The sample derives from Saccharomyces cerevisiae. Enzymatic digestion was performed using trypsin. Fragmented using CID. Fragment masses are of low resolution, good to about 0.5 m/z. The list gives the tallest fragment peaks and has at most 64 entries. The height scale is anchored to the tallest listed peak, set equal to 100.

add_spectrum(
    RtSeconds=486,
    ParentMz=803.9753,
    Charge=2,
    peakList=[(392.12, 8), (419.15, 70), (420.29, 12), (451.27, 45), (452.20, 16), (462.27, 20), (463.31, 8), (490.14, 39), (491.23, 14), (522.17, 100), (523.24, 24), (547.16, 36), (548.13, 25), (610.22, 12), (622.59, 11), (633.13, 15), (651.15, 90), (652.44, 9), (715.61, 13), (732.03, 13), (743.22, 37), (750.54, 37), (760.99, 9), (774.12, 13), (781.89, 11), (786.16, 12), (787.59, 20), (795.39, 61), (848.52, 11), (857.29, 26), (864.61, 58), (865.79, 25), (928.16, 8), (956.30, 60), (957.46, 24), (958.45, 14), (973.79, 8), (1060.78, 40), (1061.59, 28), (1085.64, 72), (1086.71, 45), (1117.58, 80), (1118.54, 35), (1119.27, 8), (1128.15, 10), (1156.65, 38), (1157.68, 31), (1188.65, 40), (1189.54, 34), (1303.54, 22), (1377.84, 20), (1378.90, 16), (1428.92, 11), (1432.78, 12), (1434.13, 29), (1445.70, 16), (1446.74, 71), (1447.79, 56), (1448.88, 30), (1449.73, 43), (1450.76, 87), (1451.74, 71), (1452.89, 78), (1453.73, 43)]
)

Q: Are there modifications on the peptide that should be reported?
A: Yes, it bears an iTRAQ 8-plex tag on the N-terminus and an iTRAQ 8-plex tag on K10.

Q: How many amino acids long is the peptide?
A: It contains 10 residues.

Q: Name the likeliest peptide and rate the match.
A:
- (+304.21)-NAGPVNVEAK(+304.21) [0.99]

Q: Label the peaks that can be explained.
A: y1 451.27 | y2 522.17 | y3 651.15 | y4 750.54 | y5 864.61 | y7 1060.78 | y8 1117.58 | y9 1188.65 | b1 419.15 | b2 490.14 | b3 547.16 | b5 743.22 | b6 857.29 | b7 956.30 | b8 1085.64 | b9 1156.65 | a2 462.27 | b1 M+1 420.29 | y1 M+1 452.20 | b2 M+1 491.23 | y2 M+1 523.24 | y5 M+1 865.79 | b7 M+1 957.46 | y7 M+1 1061.59 | b8 M+1 1086.71 | y8 M+1 1118.54 | b9 M+1 1157.68 | y9 M+1 1189.54

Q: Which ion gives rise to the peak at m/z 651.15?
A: The peak at m/z 651.15 comes from y3, that is, the last 3 residues (EAK), charge 1+.

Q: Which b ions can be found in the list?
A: b1, b2, b3, b5, b6, b7, b8 and b9.

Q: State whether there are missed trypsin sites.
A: It has none.

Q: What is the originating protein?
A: Vacuolar transporter chaperone complex subunit 2 (VTC2, P43585), residues 677 to 686.